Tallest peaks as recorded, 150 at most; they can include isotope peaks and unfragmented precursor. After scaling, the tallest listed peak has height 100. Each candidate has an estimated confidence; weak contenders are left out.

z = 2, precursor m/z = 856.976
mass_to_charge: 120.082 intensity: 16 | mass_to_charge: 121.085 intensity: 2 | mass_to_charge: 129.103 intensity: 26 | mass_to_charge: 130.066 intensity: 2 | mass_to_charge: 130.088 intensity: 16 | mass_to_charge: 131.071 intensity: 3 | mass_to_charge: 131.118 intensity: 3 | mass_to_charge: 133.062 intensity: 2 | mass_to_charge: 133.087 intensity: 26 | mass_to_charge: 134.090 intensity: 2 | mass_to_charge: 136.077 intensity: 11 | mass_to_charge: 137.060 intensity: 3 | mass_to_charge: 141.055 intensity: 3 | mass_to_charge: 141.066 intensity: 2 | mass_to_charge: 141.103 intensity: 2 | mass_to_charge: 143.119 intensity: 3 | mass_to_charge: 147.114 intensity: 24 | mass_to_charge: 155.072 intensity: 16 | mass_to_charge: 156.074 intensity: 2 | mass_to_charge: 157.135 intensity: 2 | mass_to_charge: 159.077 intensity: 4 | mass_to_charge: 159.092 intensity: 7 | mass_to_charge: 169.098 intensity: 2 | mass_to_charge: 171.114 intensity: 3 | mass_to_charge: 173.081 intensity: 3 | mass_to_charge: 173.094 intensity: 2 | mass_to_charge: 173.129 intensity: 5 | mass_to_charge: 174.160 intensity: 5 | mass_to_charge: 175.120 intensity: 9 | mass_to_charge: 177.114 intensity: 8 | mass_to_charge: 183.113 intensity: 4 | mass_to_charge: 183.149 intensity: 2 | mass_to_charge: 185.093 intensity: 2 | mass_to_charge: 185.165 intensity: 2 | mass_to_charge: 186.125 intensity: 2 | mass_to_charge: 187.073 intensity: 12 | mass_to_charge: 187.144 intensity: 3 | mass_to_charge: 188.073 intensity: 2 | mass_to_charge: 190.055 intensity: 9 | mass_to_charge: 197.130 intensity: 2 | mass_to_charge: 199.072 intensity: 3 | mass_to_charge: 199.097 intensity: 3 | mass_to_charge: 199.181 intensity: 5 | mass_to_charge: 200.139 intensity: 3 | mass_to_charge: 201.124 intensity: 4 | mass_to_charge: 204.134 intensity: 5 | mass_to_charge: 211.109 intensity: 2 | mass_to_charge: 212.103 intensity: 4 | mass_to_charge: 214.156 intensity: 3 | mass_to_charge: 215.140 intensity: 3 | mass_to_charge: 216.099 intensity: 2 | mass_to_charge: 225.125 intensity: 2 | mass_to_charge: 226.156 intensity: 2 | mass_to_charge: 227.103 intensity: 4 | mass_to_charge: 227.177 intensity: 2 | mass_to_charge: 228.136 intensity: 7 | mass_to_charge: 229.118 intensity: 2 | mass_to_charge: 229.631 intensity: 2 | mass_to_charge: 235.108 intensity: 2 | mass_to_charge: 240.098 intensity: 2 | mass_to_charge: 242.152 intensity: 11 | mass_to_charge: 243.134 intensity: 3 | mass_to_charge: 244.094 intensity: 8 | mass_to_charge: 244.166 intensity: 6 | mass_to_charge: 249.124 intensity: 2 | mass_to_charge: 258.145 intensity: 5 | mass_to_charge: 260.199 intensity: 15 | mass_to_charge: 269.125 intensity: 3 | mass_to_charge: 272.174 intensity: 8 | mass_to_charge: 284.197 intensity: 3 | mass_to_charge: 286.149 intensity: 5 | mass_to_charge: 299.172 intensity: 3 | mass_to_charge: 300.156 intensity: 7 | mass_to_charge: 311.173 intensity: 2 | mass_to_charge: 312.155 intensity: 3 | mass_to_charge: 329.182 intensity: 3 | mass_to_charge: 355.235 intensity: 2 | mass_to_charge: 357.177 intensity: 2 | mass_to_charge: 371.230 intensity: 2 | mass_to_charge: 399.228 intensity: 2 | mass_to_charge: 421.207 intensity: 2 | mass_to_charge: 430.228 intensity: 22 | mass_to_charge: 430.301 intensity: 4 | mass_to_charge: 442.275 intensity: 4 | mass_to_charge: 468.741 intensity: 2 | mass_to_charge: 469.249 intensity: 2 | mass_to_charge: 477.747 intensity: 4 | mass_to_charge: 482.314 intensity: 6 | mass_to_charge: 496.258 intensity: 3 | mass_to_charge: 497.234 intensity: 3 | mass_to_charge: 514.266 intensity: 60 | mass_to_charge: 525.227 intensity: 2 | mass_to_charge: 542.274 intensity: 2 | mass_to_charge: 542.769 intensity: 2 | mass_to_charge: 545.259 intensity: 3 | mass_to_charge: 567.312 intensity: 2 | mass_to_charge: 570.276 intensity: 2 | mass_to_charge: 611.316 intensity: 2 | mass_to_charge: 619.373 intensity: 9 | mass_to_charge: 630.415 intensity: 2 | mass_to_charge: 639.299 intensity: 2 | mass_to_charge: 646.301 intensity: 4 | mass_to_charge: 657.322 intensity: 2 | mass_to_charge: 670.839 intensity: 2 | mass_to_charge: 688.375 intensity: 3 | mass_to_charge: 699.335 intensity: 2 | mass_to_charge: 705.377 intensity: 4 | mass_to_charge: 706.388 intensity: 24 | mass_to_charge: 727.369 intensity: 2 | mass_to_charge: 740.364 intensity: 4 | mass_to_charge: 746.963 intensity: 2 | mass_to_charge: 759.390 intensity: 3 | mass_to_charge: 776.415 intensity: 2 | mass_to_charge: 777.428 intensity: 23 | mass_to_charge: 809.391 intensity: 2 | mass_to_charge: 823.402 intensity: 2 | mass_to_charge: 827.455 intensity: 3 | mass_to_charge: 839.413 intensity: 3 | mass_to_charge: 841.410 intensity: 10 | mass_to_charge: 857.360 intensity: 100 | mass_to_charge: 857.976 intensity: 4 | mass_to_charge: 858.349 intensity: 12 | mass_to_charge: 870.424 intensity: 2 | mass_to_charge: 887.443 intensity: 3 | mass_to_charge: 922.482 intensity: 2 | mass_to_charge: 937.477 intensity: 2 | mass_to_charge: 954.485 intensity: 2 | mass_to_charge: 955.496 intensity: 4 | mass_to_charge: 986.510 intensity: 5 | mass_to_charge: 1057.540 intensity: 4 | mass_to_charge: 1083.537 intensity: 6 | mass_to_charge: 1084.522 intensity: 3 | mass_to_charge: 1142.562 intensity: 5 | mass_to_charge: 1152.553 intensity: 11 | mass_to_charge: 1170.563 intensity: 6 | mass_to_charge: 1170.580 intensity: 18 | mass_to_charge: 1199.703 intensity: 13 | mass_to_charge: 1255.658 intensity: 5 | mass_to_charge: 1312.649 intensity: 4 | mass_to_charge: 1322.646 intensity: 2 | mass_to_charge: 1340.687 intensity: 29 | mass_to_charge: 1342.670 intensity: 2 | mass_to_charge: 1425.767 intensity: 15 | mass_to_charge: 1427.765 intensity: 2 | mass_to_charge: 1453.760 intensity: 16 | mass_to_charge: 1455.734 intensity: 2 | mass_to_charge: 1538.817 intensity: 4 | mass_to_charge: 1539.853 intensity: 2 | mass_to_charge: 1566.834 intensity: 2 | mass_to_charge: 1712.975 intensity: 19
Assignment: ERLDPETLESLGLIK, probability 0.99
Molecular formula: C75H129N19O26 | Theoretical neutral mass: 1711.9356 Da | Matched intensity: 32% | From protein: THO complex subunit 2 (THOC2, Q8NI27) | Organism: Homo sapiens
Identified fragments:
m/z 129.103: y_1-H2O
m/z 130.088: y_1-NH3
m/z 147.114: y_1
m/z 258.145: int(SLG)
m/z 260.199: y_2
m/z 269.125: b_2-NH3
m/z 284.197: int(LGL)
m/z 286.149: b_2
m/z 371.230: y_7-H2O++
m/z 421.207: b_7++
m/z 430.301: y_4
m/z 468.741: b_8-H2O++
m/z 477.747: b_8++
m/z 496.258: b_4-H2O
m/z 497.234: b_4-NH3
m/z 514.266: b_4
m/z 542.274: b_9++
m/z 570.276: int(PETLE)
m/z 611.316: b_5
m/z 630.415: y_6
m/z 670.839: b_12++
m/z 740.364: b_6
m/z 823.402: b_7-H2O
m/z 841.410: b_7
m/z 937.477: b_8-NH3
m/z 954.485: b_8
m/z 1083.537: b_9
m/z 1152.553: b_10-H2O
m/z 1170.563: b_10
m/z 1199.703: y_11
m/z 1322.646: b_12-H2O
m/z 1340.687: b_12
m/z 1425.767: a_13
m/z 1453.760: b_13
m/z 1566.834: b_14

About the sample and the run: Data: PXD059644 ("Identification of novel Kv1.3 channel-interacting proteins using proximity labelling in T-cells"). Species of origin: Homo sapiens. Recorded for this sample: strain: Jurkat clone E6-1; material: cells; medium: RPMI-1640 with 10% FBS. Enzyme: trypsin. Data acquired on Q Exactive. Fragment m/z values are singly charged equivalents where a charge could be assigned, and as recorded otherwise.